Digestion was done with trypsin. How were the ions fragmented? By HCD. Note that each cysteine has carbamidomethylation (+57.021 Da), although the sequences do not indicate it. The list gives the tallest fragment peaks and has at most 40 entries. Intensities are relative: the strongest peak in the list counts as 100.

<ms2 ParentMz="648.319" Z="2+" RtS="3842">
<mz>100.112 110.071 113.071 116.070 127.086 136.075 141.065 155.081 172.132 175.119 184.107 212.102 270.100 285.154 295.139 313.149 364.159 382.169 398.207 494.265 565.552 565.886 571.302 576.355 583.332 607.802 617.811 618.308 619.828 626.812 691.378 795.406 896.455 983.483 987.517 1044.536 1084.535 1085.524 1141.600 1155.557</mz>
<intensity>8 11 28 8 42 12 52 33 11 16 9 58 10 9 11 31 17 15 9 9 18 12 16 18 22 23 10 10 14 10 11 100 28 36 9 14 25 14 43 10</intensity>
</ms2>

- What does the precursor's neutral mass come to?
  M = (m/z − 1.00728) × 2 = 1294.623 Da.

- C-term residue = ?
  R, arginine.

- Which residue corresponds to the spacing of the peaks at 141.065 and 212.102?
  Between the peaks lies a gap of 71.037, matching alanine (A), for which the residue mass is 71.037.

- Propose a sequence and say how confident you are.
  [Carbamyl]-PATSTPDLASHR 99%

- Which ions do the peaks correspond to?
  m/z 110.071: immonium H
m/z 113.071: a1
m/z 141.065: b1
m/z 175.119: y1
m/z 184.107: a2
m/z 212.102: b2
m/z 285.154: a3
m/z 295.139: b3-H2O
m/z 313.149: b3
m/z 382.169: b4-H2O
m/z 398.207: y7++
m/z 583.332: y5
m/z 795.406: y7
m/z 896.455: y8
m/z 983.483: y9
m/z 1084.535: y10

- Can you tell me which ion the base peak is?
  Peak m/z 795.406 -> y7: the last 7 residues (PDLASHR), charge 1+.

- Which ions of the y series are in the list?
  y1, y5, y7, y8, y9 and y10.